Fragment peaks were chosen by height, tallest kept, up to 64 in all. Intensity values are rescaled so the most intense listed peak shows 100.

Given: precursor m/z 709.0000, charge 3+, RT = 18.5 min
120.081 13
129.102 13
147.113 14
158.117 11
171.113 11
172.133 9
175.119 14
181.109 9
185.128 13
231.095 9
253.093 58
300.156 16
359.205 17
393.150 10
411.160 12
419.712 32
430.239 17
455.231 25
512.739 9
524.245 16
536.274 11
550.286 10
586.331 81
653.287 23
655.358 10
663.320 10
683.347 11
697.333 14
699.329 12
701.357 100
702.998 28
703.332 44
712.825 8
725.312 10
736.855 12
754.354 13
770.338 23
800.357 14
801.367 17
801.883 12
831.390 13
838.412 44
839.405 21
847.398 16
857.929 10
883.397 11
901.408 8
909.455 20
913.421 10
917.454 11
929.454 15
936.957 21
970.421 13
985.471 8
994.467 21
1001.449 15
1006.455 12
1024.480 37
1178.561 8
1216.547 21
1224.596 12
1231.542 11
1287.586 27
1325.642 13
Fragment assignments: 175.119 y1, 359.205 y3, 430.239 y4, 586.331 y6, 701.357 y7, 838.412 y8, 419.712 y8++, 909.455 y9, 455.231 y9++, 1024.480 y10, 512.739 y10++, 1224.596 y12, 1325.642 y13, 663.320 y13++, 736.855 y14++, 857.929 y16++, 936.957 y18++, 994.467 y19++, 253.093 b2, 411.160 b4, 524.245 b5, 653.287 b6, 800.357 b7, 901.408 b8, 1216.547 b11, 1287.586 b12, 712.825 b13++, 770.338 b14++, 683.347 y7-H2O, 985.471 y19-H2O++, 393.150 b4-H2O, 883.397 b8-H2O, 970.421 b9-H2O, 702.998 p-H2O+++, 703.332 p-NH3+++, 171.113 internal VA, 300.156 internal IDA, 120.081 imm. F
Shortlist:
#1 HDGTIEFTSIDAHN[Deamidated]GVAPSR, confident
Mods: deamidation on N14
Precursor error: -4.3 ppm
Bond coverage: 15 of 19

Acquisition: In terms of species, the sample is from Homo sapiens. The method of fragmentation was HCD.